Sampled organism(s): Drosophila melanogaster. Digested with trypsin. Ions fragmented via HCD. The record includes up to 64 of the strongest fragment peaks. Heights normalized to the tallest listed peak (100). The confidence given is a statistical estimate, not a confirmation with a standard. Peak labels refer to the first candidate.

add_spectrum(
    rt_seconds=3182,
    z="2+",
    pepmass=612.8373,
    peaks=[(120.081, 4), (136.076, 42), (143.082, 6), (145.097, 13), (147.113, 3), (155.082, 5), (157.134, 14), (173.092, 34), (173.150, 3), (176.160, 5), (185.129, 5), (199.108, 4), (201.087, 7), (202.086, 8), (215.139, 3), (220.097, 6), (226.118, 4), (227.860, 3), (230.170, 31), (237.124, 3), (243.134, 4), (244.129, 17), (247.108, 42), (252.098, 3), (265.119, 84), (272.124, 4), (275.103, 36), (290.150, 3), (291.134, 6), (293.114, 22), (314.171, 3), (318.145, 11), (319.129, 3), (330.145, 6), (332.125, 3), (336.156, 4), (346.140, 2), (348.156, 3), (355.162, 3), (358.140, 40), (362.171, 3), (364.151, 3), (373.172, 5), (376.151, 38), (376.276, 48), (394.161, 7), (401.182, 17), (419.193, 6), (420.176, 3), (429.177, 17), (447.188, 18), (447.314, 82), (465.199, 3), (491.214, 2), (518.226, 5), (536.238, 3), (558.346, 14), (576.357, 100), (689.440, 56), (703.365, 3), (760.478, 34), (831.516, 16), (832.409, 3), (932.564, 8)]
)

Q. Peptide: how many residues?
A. Residues: 9.

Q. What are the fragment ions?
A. y1 (376.276), y2 (447.314), y3 (576.357), y4 (689.440), y5 (760.478), y6 (831.516), y7 (932.564), b2 (293.114), b3 (394.161), b4 (465.199), b5 (536.238), y3-H2O (558.346), b2-H2O (275.103), b3-H2O (376.151), b4-H2O (447.188), b5-H2O (518.226), a2 (265.119), internal-AA (143.082), internal-TA-CO (145.097), internal-TA-H2O (155.082), internal-AI-CO (157.134), internal-TA (173.092), internal-AI (185.129), internal-EA (201.087), internal-IE-CO (215.139), internal-TAA-H2O (226.118), internal-IE (243.134), internal-TAA (244.129), internal-AIE (314.171), internal-YTA-H2O (318.145), internal-YTA (336.156), Y immonium (136.076), whole tag (230.170)

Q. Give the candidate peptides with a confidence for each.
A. EYTAAIEAK[TMT6plex]
Match probability: 99%

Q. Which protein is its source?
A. Prohibitin (Phb2, A8DYI6), residues 193 to 201.

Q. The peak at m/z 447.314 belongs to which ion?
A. m/z 447.314 is identified as y2, representing the last 2 residues (AK), charge 1+.

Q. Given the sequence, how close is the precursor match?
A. We calculate m/z 612.8373, so the error is 0.0 ppm.

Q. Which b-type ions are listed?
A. b2, b3, b4 and b5.